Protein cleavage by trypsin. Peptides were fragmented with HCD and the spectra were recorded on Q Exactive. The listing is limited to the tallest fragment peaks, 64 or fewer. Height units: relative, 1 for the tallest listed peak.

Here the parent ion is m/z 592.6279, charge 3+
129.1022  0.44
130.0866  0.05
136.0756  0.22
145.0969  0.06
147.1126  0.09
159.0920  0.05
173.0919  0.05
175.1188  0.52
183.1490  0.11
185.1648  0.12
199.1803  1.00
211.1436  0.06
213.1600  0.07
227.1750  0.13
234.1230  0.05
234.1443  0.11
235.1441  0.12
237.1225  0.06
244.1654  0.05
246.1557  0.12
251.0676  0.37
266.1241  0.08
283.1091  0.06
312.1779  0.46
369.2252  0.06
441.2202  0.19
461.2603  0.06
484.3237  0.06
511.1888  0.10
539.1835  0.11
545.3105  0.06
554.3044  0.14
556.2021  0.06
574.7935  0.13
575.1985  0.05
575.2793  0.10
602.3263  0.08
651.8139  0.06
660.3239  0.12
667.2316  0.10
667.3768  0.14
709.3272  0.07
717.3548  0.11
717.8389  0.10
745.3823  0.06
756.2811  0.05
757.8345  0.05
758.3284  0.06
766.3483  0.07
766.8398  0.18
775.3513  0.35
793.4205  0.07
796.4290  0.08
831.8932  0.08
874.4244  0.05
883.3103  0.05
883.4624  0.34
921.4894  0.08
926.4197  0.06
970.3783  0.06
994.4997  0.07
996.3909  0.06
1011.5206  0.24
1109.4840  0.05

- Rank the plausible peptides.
  LIDDGNHQSELIEHR - secure, 99%

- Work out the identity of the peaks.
  y1 175.1188
y2 312.1779
y3 441.2202
y4 554.3044
y6 796.4290
y7 883.4624
y8 1011.5206
y9 2+ 574.7935
y11 2+ 660.3239
y12 2+ 717.8389
y13 2+ 775.3513
y14 2+ 831.8932
b2 227.1750
b10 1109.4840
y8-NH3 994.4997
y11-NH3 2+ 651.8139
y12-NH3 2+ 709.3272
y13-H2O 2+ 766.3483
y13-NH3 2+ 766.8398
a2 199.1803
internal-HQ 266.1241

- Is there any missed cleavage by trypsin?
  None.

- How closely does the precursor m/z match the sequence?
  The m/z should be 592.6272 in theory, so the error is +1.2 ppm.

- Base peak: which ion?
  The peak at m/z 199.1803 belongs to a2, i.e. the first 2 residues (LI), charge 1+, minus CO.